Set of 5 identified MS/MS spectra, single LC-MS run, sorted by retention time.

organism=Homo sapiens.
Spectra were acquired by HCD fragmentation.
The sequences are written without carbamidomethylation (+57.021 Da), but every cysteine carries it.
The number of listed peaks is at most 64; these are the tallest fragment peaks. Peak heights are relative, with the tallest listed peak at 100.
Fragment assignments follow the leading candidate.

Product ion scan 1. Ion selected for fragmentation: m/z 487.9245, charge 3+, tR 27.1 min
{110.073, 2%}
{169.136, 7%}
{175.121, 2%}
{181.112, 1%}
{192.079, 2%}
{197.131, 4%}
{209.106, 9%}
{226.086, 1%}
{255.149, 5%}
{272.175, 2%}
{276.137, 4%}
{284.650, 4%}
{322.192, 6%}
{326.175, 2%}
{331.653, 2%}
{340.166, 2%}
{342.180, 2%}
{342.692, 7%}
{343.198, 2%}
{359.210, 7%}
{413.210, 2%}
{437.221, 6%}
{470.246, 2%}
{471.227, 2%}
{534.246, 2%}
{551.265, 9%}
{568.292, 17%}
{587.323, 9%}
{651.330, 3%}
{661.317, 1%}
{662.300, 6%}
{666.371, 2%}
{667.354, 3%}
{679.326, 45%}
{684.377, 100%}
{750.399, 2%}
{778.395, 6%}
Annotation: imm(H) = 110.073, internal VP-CO = 169.136, y1 = 175.121, a2 = 181.112, internal VP = 197.131, b2 = 209.106, y2-NH3 = 255.149, y2 = 272.175, b5^2 = 276.137, b3 = 322.192, internal PVE = 326.175, b6-NH3^2 = 331.653, b6^2 = 340.166, y3-NH3 = 342.180, y6^2 = 342.692, y3 = 359.210, internal PVES = 413.210, b4 = 437.221, y4-H2O = 470.246, y4-NH3 = 471.227, b5 = 551.265, y5 = 587.323, a6 = 651.330, b6-H2O = 661.317, b6-NH3 = 662.300, y6-H2O = 666.371, y6-NH3 = 667.354, b6 = 679.326, y6 = 684.377, a7 = 750.399, b7 = 778.395
ID: AHLDNQVPVESPR
Confidence: secure, 99%

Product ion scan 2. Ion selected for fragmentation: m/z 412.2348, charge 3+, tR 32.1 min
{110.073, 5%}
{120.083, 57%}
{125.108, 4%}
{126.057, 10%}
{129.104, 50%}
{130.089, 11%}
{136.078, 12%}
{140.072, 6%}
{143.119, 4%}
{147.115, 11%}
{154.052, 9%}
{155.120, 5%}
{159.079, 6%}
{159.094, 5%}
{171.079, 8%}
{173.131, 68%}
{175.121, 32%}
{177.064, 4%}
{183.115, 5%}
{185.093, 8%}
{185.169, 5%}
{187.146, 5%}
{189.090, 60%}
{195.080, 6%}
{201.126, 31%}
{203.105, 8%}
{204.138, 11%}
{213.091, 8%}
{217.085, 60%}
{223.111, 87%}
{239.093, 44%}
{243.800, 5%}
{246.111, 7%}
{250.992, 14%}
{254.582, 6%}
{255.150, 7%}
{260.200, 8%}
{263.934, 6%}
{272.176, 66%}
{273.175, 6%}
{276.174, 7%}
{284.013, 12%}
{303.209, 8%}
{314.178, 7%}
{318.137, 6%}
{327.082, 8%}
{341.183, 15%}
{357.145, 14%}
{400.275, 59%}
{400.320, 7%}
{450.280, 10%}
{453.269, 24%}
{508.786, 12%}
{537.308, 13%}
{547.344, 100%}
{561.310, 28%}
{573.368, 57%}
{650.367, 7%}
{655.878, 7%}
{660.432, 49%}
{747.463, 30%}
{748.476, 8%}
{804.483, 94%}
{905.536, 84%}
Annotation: imm(F) = 120.083, internal TG = 159.079, a2 = 173.131, y1 = 175.121, b2-H2O = 183.115, internal SQ[Deamidated]-CO = 189.090, b2 = 201.126, internal SQ[Deamidated] = 217.085, internal TGS = 246.111, y2-NH3 = 255.150, y2 = 272.176, internal FK = 276.174, internal SQ[Deamidated]T = 318.137, y3 = 400.275, y8^2 = 453.269, y9-H2O^2 = 508.786, y4 = 547.344, y10^2 = 561.310, y5 = 660.432, y6 = 747.463, y7 = 804.483, y8 = 905.536
ID: LSQ[Deamidated]TGSLFKPR
Confidence: secure, 99%

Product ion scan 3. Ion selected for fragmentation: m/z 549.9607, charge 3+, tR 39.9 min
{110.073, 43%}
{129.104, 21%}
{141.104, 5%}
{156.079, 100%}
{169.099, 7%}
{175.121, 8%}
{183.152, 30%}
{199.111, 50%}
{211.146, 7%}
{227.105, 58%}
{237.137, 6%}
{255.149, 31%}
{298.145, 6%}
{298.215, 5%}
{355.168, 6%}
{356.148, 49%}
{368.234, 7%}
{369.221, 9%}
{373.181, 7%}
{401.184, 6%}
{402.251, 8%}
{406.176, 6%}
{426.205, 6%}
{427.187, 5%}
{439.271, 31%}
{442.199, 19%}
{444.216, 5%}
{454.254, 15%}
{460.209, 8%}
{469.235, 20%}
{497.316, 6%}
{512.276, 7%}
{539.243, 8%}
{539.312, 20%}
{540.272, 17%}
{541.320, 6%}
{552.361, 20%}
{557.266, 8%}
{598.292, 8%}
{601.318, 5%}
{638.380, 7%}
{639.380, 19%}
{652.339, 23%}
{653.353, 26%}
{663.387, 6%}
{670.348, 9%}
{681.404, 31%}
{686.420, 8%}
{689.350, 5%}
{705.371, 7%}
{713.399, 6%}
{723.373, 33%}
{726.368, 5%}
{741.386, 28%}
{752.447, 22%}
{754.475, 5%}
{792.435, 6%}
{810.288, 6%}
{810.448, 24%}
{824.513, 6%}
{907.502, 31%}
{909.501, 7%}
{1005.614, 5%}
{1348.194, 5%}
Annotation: imm(H) = 110.073, internal AP-CO = 141.104, y1 = 156.079, internal AP = 169.099, internal PI-CO = 183.152, internal PE-CO = 199.111, internal PI = 211.146, internal PE = 227.105, y2-H2O = 237.137, y2 = 255.149, internal APE = 298.145, internal LAL = 298.215, b3-H2O = 355.168, b3-NH3 = 356.148, y3 = 368.234, internal SPIA = 369.221, b3 = 373.181, internal APEE = 427.187, y4 = 439.271, b4-H2O = 442.199, y8^2 = 454.254, b4 = 460.209, internal PEEL = 469.235, internal PEELA = 540.272, y5 = 552.361, b5 = 557.266, b6-H2O = 652.339, y6-H2O = 663.387, b6 = 670.348, y6 = 681.404, b7-H2O = 723.373, b7 = 741.386, y7-H2O = 792.435, y7 = 810.448, y8 = 907.502
ID: EDKSPIAPEELALVH
Confidence: secure, 99%

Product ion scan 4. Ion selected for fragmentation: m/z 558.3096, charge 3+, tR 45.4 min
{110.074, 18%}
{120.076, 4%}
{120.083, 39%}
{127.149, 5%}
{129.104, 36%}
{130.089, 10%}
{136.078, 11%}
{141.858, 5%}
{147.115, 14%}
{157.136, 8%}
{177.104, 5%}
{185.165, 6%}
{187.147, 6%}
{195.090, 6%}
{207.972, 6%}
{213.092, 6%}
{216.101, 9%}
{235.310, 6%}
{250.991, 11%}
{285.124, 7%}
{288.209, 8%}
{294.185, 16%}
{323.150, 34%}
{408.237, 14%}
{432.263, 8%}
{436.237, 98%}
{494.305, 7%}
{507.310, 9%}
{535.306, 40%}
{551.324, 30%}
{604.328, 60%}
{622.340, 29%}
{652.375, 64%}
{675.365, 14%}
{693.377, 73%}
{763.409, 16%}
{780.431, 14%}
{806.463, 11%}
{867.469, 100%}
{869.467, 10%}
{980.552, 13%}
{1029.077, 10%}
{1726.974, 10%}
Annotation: imm(H) = 110.074, imm(F) = 120.083, y1-H2O = 129.104, y1-NH3 = 130.089, y1 = 147.115, b2 = 195.090, internal SQ = 216.101, y2 = 294.185, b4 = 323.150, b5 = 436.237, y4 = 494.305, a6 = 507.310, b6 = 535.306, y5 = 551.324, b7-H2O = 604.328, b7 = 622.340, y6 = 652.375, b8-H2O = 675.365, b8 = 693.377, y7-NH3 = 763.409, y7 = 780.431, b9 = 806.463, y8 = 867.469, y9 = 980.552
ID: HGGAIVSALSQTGSLFK
Confidence: secure, 99%

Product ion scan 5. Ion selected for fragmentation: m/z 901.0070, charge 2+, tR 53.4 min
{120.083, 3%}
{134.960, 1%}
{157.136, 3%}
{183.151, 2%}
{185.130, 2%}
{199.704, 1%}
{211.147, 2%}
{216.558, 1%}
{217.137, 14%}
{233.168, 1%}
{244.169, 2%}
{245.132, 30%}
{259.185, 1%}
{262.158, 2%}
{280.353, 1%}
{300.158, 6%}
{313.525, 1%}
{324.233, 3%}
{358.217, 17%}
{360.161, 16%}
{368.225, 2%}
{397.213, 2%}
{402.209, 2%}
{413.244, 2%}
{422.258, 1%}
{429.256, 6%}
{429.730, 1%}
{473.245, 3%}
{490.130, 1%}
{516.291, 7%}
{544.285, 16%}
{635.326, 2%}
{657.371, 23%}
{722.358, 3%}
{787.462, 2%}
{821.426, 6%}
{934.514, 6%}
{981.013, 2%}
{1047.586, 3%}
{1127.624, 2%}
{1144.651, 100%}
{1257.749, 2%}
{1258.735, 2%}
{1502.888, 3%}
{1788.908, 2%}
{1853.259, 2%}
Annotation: imm(F) = 120.083, a2 = 157.136, internal IP-CO = 183.151, b2 = 185.130, internal IP = 211.147, internal PF-CO = 217.137, y2 = 244.169, internal PF = 245.132, b3 = 300.158, internal IPI = 324.233, y3 = 358.217, internal DPF = 360.161, b4 = 397.213, internal LDPF = 473.245, a5 = 516.291, b5 = 544.285, y5 = 635.326, b6 = 657.371, y6 = 722.358, y7 = 821.426, y8 = 934.514, y9 = 1047.586, y10-NH3 = 1127.624, y10 = 1144.651, y11 = 1257.749
ID: ALDPFIPILVSNYNPK
Confidence: secure, 99%